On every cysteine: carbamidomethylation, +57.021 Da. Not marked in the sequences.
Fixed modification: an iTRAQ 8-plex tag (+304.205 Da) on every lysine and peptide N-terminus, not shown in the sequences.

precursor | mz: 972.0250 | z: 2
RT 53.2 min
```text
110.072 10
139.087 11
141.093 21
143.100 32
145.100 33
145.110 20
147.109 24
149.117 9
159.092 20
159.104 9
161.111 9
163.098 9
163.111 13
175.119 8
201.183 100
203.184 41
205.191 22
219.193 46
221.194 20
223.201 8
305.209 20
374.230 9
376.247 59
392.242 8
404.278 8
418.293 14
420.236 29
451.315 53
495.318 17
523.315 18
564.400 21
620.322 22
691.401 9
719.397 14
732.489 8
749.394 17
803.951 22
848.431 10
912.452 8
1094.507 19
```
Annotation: 451.315 = y1 +K | 564.400 = y2 +L | 392.242 = b1 +S | 620.322 = b3 +NN | 719.397 = b4 +V | 848.431 = b5 +E | 1094.507 = b7 +MD | 691.401 = a4 | 159.092 = imm W | 305.209 = cleaved tag
Best match: SNNVEMDWVLK
Confidence: 99%
Elemental formula: C72[13C]14H139N21[15N]2O25S
Monoisotopic mass: 1942.0444 Da
Share of listed intensity explained: 23%
Backbone bonds with an ion: 7 of 10
From protein: Heterogeneous nuclear ribonucleoprotein H (HNRNPH1, P31943)
Organism: Homo sapiens
Measured neutral mass: 1942.035 Da
Residues whose order the peaks leave open: M6-D7, W8-V9

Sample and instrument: Sample species: Homo sapiens. Enzymatic digestion was performed using trypsin. The instrument in this experiment was Q Exactive.